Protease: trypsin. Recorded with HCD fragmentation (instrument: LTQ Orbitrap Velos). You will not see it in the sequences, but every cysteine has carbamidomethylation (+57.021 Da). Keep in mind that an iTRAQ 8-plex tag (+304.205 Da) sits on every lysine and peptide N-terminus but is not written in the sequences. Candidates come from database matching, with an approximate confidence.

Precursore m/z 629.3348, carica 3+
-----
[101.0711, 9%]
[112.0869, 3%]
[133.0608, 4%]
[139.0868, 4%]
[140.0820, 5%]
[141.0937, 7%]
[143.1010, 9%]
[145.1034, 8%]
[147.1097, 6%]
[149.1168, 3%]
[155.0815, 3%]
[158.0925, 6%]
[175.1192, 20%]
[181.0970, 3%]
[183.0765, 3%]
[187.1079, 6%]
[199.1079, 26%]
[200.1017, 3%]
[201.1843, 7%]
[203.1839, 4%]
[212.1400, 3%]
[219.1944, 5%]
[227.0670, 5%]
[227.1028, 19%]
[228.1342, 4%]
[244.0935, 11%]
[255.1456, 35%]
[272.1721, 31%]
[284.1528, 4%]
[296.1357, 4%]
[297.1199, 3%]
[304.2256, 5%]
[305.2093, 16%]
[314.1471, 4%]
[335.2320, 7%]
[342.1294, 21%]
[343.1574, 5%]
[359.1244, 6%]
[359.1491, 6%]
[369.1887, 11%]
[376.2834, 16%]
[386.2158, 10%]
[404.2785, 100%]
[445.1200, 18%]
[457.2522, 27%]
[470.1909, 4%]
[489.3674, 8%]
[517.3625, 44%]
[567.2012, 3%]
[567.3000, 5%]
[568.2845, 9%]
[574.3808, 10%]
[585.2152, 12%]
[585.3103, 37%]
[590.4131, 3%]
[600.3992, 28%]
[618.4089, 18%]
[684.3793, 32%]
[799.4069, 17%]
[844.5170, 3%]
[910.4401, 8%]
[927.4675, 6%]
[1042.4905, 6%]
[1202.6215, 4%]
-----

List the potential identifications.
VLTPEDQDVQANPR
Probability correct: 0.99

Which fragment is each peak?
{"404.2785": "b(1)", "517.3625": "b(2)", "585.3103": "y(5)", "255.1456": "y(2)-NH3", "684.3793": "y(6)", "272.1721": "y(2)", "600.3992": "b(3)-H2O", "457.2522": "y(4)", "199.1079": "internal TP", "342.1294": "internal PED", "175.1192": "y(1)", "227.1028": "internal PE", "618.4089": "b(3)", "799.4069": "y(7)", "305.2093": "tag ion", "376.2834": "a(1)", "585.2152": "internal PEDQD", "369.1887": "y(3)-NH3", "244.0935": "internal DQ", "386.2158": "y(3)", "568.2845": "y(5)-NH3", "101.0711": "Q immonium", "910.4401": "y(8)-NH3", "489.3674": "a(2)", "359.1244": "internal DQD", "158.0925": "y(1)-NH3", "1042.4905": "y(9)", "927.4675": "y(8)", "343.1574": "internal QDV", "470.1909": "internal PEDQ", "1202.6215": "b(8)", "314.1471": "internal QAN", "228.1342": "internal VQ", "112.0869": "R-NH3 immonium", "844.5170": "b(5)", "181.0970": "internal TP-H2O", "200.1017": "internal QA", "590.4131": "a(3)"}

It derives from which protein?
12S rRNA N(4)-cytidine methyltransferase METTL15 (Mettl15, A6HNZ7, Rattus norvegicus), residues 381 to 394.

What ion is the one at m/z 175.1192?
Peak at m/z 175.1192, assigned y(1): the last residue (R), charge 1+.